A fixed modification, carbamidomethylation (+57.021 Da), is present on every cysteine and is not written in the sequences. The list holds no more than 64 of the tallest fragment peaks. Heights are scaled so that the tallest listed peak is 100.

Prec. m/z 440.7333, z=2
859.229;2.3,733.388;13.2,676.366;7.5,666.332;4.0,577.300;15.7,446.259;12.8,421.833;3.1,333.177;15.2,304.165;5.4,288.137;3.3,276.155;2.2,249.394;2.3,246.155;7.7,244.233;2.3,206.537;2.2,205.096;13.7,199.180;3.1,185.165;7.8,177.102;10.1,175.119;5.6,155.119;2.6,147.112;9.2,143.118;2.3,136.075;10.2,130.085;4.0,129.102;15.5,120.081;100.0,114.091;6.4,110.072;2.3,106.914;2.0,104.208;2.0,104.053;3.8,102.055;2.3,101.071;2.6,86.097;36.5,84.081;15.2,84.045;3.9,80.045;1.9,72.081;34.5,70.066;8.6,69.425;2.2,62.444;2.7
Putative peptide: FGVMLGEK (secure, 99%)
Modified residues: none | Elemental formula: C40H65N9O11S | Calculated monoisotopic mass: 879.4524 Da | Precursor error: -0.4 ppm | Explained intensity: 79% | From protein: Nucleotide binding protein (BATR1942_01820, A0ABM5LU66) | Protein's organism: Bacillus atrophaeus | Order not shown by the fragments: none
Interpreted peaks:
- 72.081: imm. V
- 84.045: imm. E-H2O
- 84.081: imm. K-NH3
- 86.097: imm. L/I
- 102.055: imm. E
- 104.053: imm. M
- 120.081: imm. F
- 129.102: y1-H2O
- 130.085: y1-NH3
- 147.112: y1
- 177.102: a2
- 205.096: b2
- 276.155: y2
- 288.137: int GVM
- 304.165: b3
- 333.177: y3
- 446.259: y4
- 577.300: y5
- 676.366: y6
- 733.388: y7

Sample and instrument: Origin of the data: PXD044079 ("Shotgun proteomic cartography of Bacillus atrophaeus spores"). The sample derives from Bacillus atrophaeus ATCC 9372. Conditions of this sample: strain: ATCC 9372; material: spores; extract: SDS-PAGE single band, trypsin digest. The proteins had been digested by trypsin. Spectrometer: Q Exactive HF.